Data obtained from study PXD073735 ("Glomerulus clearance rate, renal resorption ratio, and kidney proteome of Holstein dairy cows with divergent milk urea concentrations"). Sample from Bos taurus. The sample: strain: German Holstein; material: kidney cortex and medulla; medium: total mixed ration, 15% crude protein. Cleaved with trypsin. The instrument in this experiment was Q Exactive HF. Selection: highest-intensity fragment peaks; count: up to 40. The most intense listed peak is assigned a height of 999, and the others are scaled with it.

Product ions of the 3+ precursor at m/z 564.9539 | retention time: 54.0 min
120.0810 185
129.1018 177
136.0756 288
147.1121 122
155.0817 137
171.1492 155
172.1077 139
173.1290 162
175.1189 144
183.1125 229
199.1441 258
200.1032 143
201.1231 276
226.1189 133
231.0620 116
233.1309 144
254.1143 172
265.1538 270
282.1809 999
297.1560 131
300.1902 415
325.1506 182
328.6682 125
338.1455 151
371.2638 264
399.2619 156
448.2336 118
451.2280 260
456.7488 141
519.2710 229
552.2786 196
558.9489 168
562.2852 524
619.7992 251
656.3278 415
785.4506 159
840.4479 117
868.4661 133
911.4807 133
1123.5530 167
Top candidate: QAAAIDPDAALHAVC[+71.0371]R (very high)
PTMs: propionamide on C15 | Formula: C71H117N23O23S | Monoisotopic mass: 1691.8413 Da | Precursor mass error: -0.9 ppm | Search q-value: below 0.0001 | From protein: Superoxide dismutase [Cu-Zn] (SOD3, A0AAA9TFG3) | Location: 108-123 | Measured neutral mass: 1691.840 Da
Ions assigned: 562.2852 y10 2+, 656.3278 y5, 619.7992 y11 2+, 519.2710 y4, 552.2786 b6-H2O, 325.1506 b4-NH3, 254.1143 b3-NH3, 558.9489 precursor-H2O 3+, 1123.5530 y10, 175.1189 y1, 200.1032 b2, 172.1077 a2, 911.4807 y8, 328.6682 y5 2+, 448.2336 y3, 840.4479 y7